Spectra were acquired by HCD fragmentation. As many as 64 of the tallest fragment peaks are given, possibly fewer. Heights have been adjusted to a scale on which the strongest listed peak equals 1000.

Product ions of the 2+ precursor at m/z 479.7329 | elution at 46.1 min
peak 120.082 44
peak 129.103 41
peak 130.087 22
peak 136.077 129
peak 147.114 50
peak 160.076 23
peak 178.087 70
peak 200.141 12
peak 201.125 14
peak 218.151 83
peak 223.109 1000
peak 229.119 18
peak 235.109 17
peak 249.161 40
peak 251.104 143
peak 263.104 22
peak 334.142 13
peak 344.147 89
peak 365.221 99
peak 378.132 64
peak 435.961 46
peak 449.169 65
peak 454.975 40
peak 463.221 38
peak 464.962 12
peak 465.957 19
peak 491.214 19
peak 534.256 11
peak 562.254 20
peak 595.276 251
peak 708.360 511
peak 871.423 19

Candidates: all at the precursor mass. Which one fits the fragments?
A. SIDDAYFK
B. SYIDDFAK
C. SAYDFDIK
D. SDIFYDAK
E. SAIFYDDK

B, which is SYIDDFAK. Matched b and y ions per candidate: 3 for A, 7 for B, 2 for C, 4 for D and 3 for E.

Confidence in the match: near certain
Fragment matches: 120.082 is immonium F; 129.103 is y1-H2O; 130.087 is y1-NH3; 136.077 is immonium Y; 147.114 is y1; 200.141 is y2-H2O; 201.125 is y2-NH3; 218.151 is y2; 223.109 is a2; 229.119 is int ID; 235.109 is int DF-CO; 251.104 is b2; 263.104 is int DF; 334.142 is int DFA; 344.147 is int IDD; 365.221 is y3; 378.132 is int DDF; 449.169 is int DDFA; 463.221 is y4-NH3; 491.214 is int IDDF; 595.276 is y5; 708.360 is y6; 871.423 is y7